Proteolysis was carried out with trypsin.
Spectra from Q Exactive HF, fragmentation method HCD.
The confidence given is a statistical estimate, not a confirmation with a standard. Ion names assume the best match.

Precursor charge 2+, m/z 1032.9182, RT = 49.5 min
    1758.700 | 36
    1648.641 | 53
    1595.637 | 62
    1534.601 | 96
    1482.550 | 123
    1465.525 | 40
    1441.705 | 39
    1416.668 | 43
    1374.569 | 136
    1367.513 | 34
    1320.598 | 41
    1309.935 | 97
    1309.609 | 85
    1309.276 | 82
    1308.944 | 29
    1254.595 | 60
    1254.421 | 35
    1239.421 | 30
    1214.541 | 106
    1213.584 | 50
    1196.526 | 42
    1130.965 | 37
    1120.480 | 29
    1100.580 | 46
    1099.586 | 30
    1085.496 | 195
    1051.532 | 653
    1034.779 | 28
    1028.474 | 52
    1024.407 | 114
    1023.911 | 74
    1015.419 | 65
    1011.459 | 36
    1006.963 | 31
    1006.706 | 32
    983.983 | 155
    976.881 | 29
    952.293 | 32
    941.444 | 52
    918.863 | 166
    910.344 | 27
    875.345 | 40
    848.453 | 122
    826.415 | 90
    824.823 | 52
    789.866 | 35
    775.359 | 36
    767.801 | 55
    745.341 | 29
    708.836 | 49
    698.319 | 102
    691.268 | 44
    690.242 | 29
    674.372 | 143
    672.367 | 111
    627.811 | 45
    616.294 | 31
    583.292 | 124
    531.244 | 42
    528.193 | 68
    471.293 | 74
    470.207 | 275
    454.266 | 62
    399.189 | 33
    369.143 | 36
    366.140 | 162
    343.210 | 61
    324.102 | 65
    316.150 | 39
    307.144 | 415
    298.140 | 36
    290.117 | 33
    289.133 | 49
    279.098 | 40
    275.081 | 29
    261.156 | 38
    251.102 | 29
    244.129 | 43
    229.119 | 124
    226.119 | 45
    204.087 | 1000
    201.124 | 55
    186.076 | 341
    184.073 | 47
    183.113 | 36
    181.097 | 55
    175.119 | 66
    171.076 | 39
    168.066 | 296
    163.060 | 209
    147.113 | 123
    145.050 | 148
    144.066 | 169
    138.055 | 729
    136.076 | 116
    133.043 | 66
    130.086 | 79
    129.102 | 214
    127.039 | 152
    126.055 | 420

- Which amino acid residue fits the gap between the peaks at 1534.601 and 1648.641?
  The observed gap, 114.040, agrees with the residue mass of asparagine (N), 114.043.

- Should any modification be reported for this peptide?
  Yes. Modification(s): carbamidomethylation on C6, carbamidomethylation on C7 and carbamidomethylation on C16.

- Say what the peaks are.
  - y1+, 147.113
- y2+, 307.144
- y3+, 470.207
- y4+, 583.292
- y5+, 698.319
- y6+, 826.415
- y7+, 941.444
- y8+, 1028.474
- y9+, 1085.496
- y10+, 1214.541
- y11+, 1374.569
- y12+, 1534.601
- y12++, 767.801
- y13+, 1648.641
- y13++, 824.823
- y14++, 875.345
- y15++, 918.863
- b2+, 229.119
- b3+, 316.150
- b5+, 531.244
- b6+, 691.268
- b11+, 1239.421
- b12+, 1367.513
- b13+, 1482.550
- b14+, 1595.637
- b15+, 1758.700
- y1-H2O+, 129.102
- y1-NH3+, 130.086
- y2-H2O+, 289.133
- y2-NH3+, 290.117
- y10-H2O+, 1196.526
- y15-NH3++, 910.344
- b3-H2O+, 298.140
- b4-H2O+, 399.189
- b13-NH3+, 1465.525
- a2+, 201.124
- prec-H2O++, 1023.911
- prec-NH3++, 1024.407
- imm C(cam), 133.043
- imm Y, 136.076

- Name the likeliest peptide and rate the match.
    LDSTNC(+57.02)C(+57.02)EGSDKDIYC(+57.02)K | 99%

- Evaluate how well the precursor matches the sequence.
  The calculated m/z comes out at 1032.9190, for an error of -0.8 ppm.